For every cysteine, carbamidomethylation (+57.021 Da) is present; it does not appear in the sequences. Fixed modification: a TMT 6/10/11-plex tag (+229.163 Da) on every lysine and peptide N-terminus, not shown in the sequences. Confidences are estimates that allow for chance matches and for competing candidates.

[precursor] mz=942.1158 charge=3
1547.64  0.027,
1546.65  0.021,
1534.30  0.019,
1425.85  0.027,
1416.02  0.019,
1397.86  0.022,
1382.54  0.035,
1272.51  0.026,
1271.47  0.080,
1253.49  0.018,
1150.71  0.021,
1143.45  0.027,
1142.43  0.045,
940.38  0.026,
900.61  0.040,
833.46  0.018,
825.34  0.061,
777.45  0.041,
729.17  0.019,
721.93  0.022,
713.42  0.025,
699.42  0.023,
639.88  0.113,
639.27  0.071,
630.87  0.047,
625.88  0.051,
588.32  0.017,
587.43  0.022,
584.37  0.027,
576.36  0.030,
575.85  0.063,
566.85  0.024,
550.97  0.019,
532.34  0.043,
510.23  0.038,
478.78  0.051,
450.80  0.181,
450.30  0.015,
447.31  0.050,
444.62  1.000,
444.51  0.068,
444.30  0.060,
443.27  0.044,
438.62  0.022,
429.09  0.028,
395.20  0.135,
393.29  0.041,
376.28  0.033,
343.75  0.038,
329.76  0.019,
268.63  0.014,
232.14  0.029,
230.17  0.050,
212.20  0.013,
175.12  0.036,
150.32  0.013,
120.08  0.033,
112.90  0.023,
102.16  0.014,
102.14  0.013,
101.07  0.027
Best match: KVVDYSQFQESDDADEDYGR (0.99)
Calculated monoisotopic mass: 2823.3241 Da; Mass error: +0.5 ppm; Bonds covered: 17 of 19; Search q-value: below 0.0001; Precursor neutral mass: 2823.326 Da
Ions assigned: 175.12 (y_1), 232.14 (y_2), 395.20 (y_3), 510.23 (y_4), 639.27 (y_5), 825.34 (y_7), 940.38 (y_8), 1142.43 (y_10), 1271.47 (y_11), 587.43 (b_1), 343.75 (b_2^2), 393.29 (b_3^2), 900.61 (b_4), 450.80 (b_4^2), 532.34 (b_5^2), 1150.71 (b_6), 575.85 (b_6^2), 639.88 (b_7^2), 713.42 (b_8^2), 777.45 (b_9^2), 566.85 (b_6-H2O^2), 630.87 (b_7-H2O^2), 833.46 (b_10-NH3^2), 101.07 (immonium Q), 120.08 (immonium F), 230.17 (whole tag)

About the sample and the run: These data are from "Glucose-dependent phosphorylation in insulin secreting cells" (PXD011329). Species sampled: Rattus norvegicus. The sample: strain: INS-1E; material: cell lysate; medium: Krebs-Ringer bicarbonate HEPES buffer; multiplexed conditions: high glucose 16.7 mM and low glucose 2.5 mM at 5, 30 and 60 min. The peptides result from digestion with trypsin. Spectra from LTQ Orbitrap Elite.